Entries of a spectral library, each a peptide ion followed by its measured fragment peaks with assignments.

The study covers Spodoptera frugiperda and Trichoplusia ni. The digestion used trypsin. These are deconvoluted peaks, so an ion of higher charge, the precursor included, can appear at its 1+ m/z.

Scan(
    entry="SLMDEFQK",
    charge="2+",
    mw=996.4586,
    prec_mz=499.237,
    peaks={173.129: (100.0, "a2"), 797.352: (89.9, "y6"), 779.357: 32.9, 666.310: (32.8, "y5"), 201.124: (28.1, "b2"), 405.210: (23.7, "y3-17"), 552.281: 22.0, 120.081: (17.7, "imm. F"), 136.076: 15.6, 171.149: 14.1, 551.285: (12.6, "y4"), 275.172: (10.0, "y2"), 258.144: (9.7, "y2-17"), 422.238: (9.7, "y3"), 376.118: (9.3, "int MDE"), 671.450: 9.2, 799.502: 8.3, 175.119: 7.3, 257.162: (6.7, "y2-18"), 147.113: (5.8, "y1"), 388.257: 5.7, 247.075: (5.5, "int MD"), 391.250: 5.5, 782.475: 5.4, 129.102: (5.4, "y1-18"), 558.360: 5.2, 534.270: 2.9, 523.186: (2.8, "int MDEF"), 199.145: 2.8, 942.416: 2.6, 304.163: 2.6, 242.149: 2.6, 533.274: (2.4, "y4-18"), 943.437: 2.4, 651.247: 2.4, 276.134: (2.4, "int FQ"), 245.077: (2.3, "int DE"), 540.218: 2.3, 392.147: (2.2, "int DEF"), 664.332: 2.2, 593.289: 2.2, 412.256: 2.1, 221.129: 2.0, 169.134: 1.9, 715.335: 1.7, 269.127: 1.7, 294.145: 1.7, 130.087: (1.6, "y1-17"), 649.287: (1.6, "y5-17"), 482.262: 1.5, 217.136: 1.5, 367.236: 1.5, 594.305: 1.5, 240.133: 1.5, 185.164: 1.4, 384.511: 1.4, 159.091: 1.3, 128.107: 1.2, 186.268: 1.2}
)
Reliability: secure

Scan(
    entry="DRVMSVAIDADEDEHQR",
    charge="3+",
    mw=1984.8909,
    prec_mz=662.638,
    peaks={759.384: (100.0, "b7"), 1114.443: (67.0, "y9"), 688.346: (47.7, "b6"), 928.383: (42.3, "y7"), 999.415: (39.2, "y8"), 987.492: (31.3, "b9"), 1985.901: (22.5, "precursor"), 569.279: (22.4, "y4"), 589.274: (20.1, "b5"), 813.351: (19.8, "y6"), 684.304: (15.9, "y5"), 303.178: (11.6, "y2"), 872.466: (11.3, "b8"), 660.351: (9.4, "a6"), 731.383: (9.0, "a7"), 1227.516: (8.7, "y10"), 440.235: (8.2, "y3"), 175.119: (5.0, "y1"), 571.272: (5.0, "b5-18"), 398.175: (5.0, "y6-18^2"), 1116.434: 4.9, 300.155: (4.8, "int AID"), 178.238: 4.6, 690.363: 3.9, 644.354: 3.9, 229.117: (3.8, "int ID"), 380.195: (3.7, "b7^2"), 1298.582: 3.6, 1097.414: (3.6, "y9-17"), 464.697: (3.5, "y7^2"), 814.340: 3.4, 1174.582: 3.3, 795.340: (3.3, "y6-18"), 157.134: 3.3, 1173.552: (3.3, "b11"), 1810.217: 3.2, 187.071: (3.1, "int DA"), 407.177: (3.0, "y6^2"), 565.924: 2.9, 407.311: 2.7, 641.809: 2.5, 129.102: 1.8}
)
Reliability: secure

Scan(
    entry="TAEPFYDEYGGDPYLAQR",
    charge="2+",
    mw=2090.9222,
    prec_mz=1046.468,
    peaks={747.416: (100.0, "y6"), 976.486: (37.4, "y9"), 1383.621: (35.0, "y12"), 1139.550: (30.8, "y10"), 1546.679: (29.9, "y13"), 1268.590: (22.0, "y11"), 1790.807: (20.0, "y15"), 245.129: (16.1, "int PF"), 217.134: (15.6, "int PF-28"), 523.220: (13.5, "int PFYD"), 173.092: (9.7, "b2"), 374.215: (9.3, "y3"), 1693.741: (9.2, "y14"), 919.467: (8.6, "y8"), 652.261: (6.5, "int PFYDE"), 1044.396: 6.3, 145.098: (6.2, "a2"), 408.192: (5.1, "int PFY"), 303.178: (4.3, "y2"), 120.081: (4.3, "imm. F"), 175.119: (4.0, "y1"), 487.299: (3.8, "y4"), 426.166: (3.5, "int FYD"), 408.142: (3.3, "int YDE"), 302.134: (3.2, "b3"), 815.324: (3.1, "int PFYDEY"), 1250.570: (3.0, "y11-18"), 136.076: (2.9, "imm. Y"), 730.384: (2.8, "y6-17"), 283.144: 2.7, 634.250: 2.6, 624.268: 2.5, 491.229: 2.2, 862.441: (2.2, "y7"), 227.102: (2.2, "int EP"), 787.328: 2.0, 279.097: (1.9, "int YD"), 399.189: (1.6, "b4"), 546.253: (1.6, "b5"), 1772.798: (1.5, "y15-18"), 404.181: 1.4, 262.155: 1.4}
)
Reliability: secure

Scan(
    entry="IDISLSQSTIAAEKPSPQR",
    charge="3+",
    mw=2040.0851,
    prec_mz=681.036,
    peaks={1587.751: 100.0, 1499.782: (49.3, "y14"), 1699.904: (43.2, "y16"), 983.534: (43.1, "y9"), 1360.632: 27.4, 584.317: (25.6, "y5"), 201.123: (20.6, "a2"), 229.119: (17.4, "b2"), 912.491: (14.8, "y8"), 1686.821: 14.6, 357.177: 12.0, 1284.682: 11.4, 759.367: 10.9, 411.223: (10.8, "b4-18"), 1224.618: 10.6, 1612.852: (10.5, "y15"), 841.454: (10.3, "y7"), 1284.692: (10.2, "y12"), 712.414: (9.6, "y6"), 147.113: 9.6, 129.102: 8.5, 136.076: 8.4, 244.092: 7.5, 1928.017: (7.5, "y18"), 1096.609: (7.2, "y10"), 475.242: 6.9, 668.832: 6.8, 317.219: 5.9, 890.431: 4.6, 178.210: 4.2, 706.881: (4.0, "y13^2"), 631.347: 4.0, 173.129: 3.9, 130.086: 3.9, 1164.610: 3.7, 906.995: (3.6, "y17^2"), 1499.761: 3.6, 994.525: 3.6, 1198.665: 3.5, 488.249: 3.4, 980.504: 3.4, 1989.698: 3.3, 955.405: 3.3, 758.857: 3.3, 261.091: 3.2, 900.950: 3.2, 727.386: 3.2, 900.462: 3.2, 233.096: 3.0, 785.365: 2.9, 298.141: 2.9, 1197.650: (2.9, "y11"), 456.172: 2.6, 175.118: (2.6, "y1"), 985.531: 2.6, 745.847: 2.6, 1216.566: 2.5, 672.821: 2.5, 186.088: 2.4, 216.098: (2.3, "int SQ"), 822.331: 2.3, 201.088: (2.3, "int AE"), 183.113: 2.2, 332.596: 2.2}
)
Reliability: secure